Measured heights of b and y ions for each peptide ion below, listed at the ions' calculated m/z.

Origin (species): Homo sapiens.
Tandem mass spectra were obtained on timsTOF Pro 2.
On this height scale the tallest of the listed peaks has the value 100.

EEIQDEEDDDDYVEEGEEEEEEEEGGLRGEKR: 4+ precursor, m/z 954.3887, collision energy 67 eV
> 259.092 (88) [b2]
> 303.214 (96) [y2]
> 372.177 (35) [b3]
> 436.757 (48) [y8^2]
> 489.278 (44) [y4]
> 500.235 (42) [b4]
> 501.278 (19) [y9^2]
> 565.799 (35) [y10^2]
> 615.262 (39) [b5]
> 630.321 (33) [y11^2]
> 645.379 (21) [y5]
> 694.842 (40) [y12^2]
> 744.305 (76) [b6]
> 759.363 (41) [y13^2]
> 823.884 (37) [y14^2]
> 872.506 (22) [y8]
> 873.347 (12) [b7]
> 888.406 (35) [y15^2]
> 952.927 (30) [y16^2]
> 981.438 (82) [y17^2]
> 988.374 (27) [b8]
> 1045.959 (34) [y18^2]
> 1103.401 (43) [b9]
> 1110.480 (100) [y19^2]
> 1160.015 (34) [y20^2]
> 1218.428 (24) [b10]
> 1241.546 (12) [y21^2]
> 1333.455 (36) [b11]
> 1496.518 (22) [b12]
> 1600.643 (22) [y27^2]
> 1658.156 (22) [y28^2]
> 1724.629 (6) [b14]
> 1775.804 (19) [y15]

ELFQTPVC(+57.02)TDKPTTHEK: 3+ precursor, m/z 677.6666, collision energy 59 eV
> 243.134 (23) [b2]
> 276.155 (22) [y2]
> 356.685 (27) [y6^2]
> 390.202 (15) [b3]
> 413.214 (59) [y3]
> 478.246 (15) [y8^2]
> 514.262 (20) [y4]
> 528.770 (18) [y9^2]
> 608.785 (23) [y10^2]
> 615.310 (17) [y5]
> 619.309 (16) [b5]
> 658.319 (32) [y11^2]
> 706.846 (65) [y12^2]
> 708.845 (23) [b12^2]
> 712.362 (100) [y6]
> 757.369 (65) [y13^2]
> 759.369 (12) [b13^2]
> 840.457 (34) [y7]
> 878.422 (21) [b15^2]
> 894.933 (18) [y15^2]
> 951.475 (20) [y16^2]
> 955.484 (17) [y8]
> 1056.532 (20) [y9]
> 1076.508 (12) [b9]
> 1216.563 (34) [y10]
> 1315.631 (13) [y11]
> 1412.684 (13) [y12]
> 1513.732 (6) [y13]

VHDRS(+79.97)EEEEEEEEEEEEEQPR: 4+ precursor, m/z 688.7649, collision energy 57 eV
> 237.135 (48) [b2]
> 272.172 (39) [y2]
> 352.162 (26) [b3]
> 400.230 (100) [y3]
> 467.177 (39) [b7^2]
> 508.263 (24) [b4]
> 529.273 (38) [y4]
> 531.698 (32) [b8^2]
> 596.219 (57) [b9^2]
> 658.315 (58) [y5]
> 660.741 (36) [b10^2]
> 725.262 (54) [b11^2]
> 787.358 (25) [y6]
> 789.783 (29) [b12^2]
> 804.304 (26) [b6]
> 854.305 (22) [b13^2]
> 916.401 (37) [y7]
> 918.826 (28) [b14^2]
> 933.346 (19) [b7]
> 983.347 (25) [b15^2]
> 1045.443 (18) [y8]
> 1062.389 (13) [b8]
> 1174.486 (19) [y9]
> 1191.431 (12) [b9]
> 1303.528 (14) [y10]
> 1320.474 (14) [b10]
> 1449.517 (14) [b11]
> 1578.559 (13) [b12]

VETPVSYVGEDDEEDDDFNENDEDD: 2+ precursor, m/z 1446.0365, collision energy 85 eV
> 229.118 (100) [b2]
> 249.072 (40) [y2]
> 330.166 (82) [b3]
> 378.114 (17) [y3]
> 427.219 (36) [b4]
> 493.141 (15) [y4]
> 526.287 (60) [b5]
> 607.184 (45) [y5]
> 613.319 (38) [b6]
> 736.227 (62) [y6]
> 776.383 (47) [b7]
> 850.270 (28) [y7]
> 875.451 (61) [b8]
> 932.472 (45) [b9]
> 997.338 (18) [y8]
> 1061.515 (51) [b10]
> 1112.365 (40) [y9]
> 1176.542 (17) [b11]
> 1227.392 (45) [y10]
> 1291.569 (15) [b12]
> 1342.419 (25) [y11]
> 1420.611 (36) [b13]
> 1471.462 (25) [y12]
> 1549.654 (36) [b14]
> 1600.504 (36) [y13]
> 1664.681 (20) [b15]
> 1715.531 (13) [y14]
> 1779.708 (10) [b16]
> 1830.558 (25) [y15]
> 1959.601 (6) [y16]

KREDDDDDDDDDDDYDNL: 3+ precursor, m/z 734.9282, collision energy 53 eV
> 529.273 (47) [b4]
> 610.221 (78) [b10^2]
> 644.300 (51) [b5]
> 667.734 (100) [b11^2]
> 725.248 (54) [b12^2]
> 759.327 (49) [b6]
> 782.761 (41) [b13^2]
> 840.275 (77) [b14^2]
> 874.354 (40) [b7]
> 921.806 (37) [b15^2]
> 979.320 (42) [b16^2]
> 989.381 (85) [b8]
> 1104.408 (50) [b9]

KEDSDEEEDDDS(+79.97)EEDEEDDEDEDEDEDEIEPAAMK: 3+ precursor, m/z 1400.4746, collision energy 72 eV
> 258.145 (8) [b2]
> 259.144 (6) [y5^2]
> 278.153 (13) [y2]
> 349.190 (22) [y3]
> 373.172 (19) [b3]
> 420.228 (5) [y4]
> 460.204 (7) [b4]
> 502.242 (9) [y9^2]
> 517.280 (100) [y5]
> 575.231 (14) [b5]
> 646.323 (42) [y6]
> 704.273 (14) [b6]
> 759.407 (15) [y7]
> 802.244 (4) [b13^2]
> 833.316 (13) [b7]
> 866.765 (3) [b14^2]
> 888.450 (4) [y8]
> 924.279 (2) [b15^2]
> 962.359 (20) [b8]
> 990.381 (5) [y17^2]
> 1003.477 (12) [y9]
> 1077.385 (4) [b9]
> 1110.835 (5) [b18^2]
> 1112.416 (4) [y19^2]
> 1132.519 (8) [y10]
> 1168.348 (2) [b19^2]
> 1176.937 (5) [y20^2]
> 1192.412 (5) [b10]
> 1247.546 (5) [y11]
> 1290.383 (3) [b21^2]
> 1298.972 (3) [y22^2]
> 1307.439 (2) [b11]
> 1363.493 (5) [y23^2]
> 1376.589 (5) [y12]
> 1474.438 (2) [b12]
> 1476.939 (2) [b24^2]
> 1491.616 (4) [y13]
> 1504.506 (2) [y25^2]
> 1603.480 (5) [b13]
> 1619.533 (5) [y27^2]
> 1620.658 (1) [y14]
> 1732.523 (1) [b14]
> 1735.685 (5) [y15]
> 1847.550 (2) [b15]
> 1976.592 (4) [b16]
> 1979.755 (4) [y17]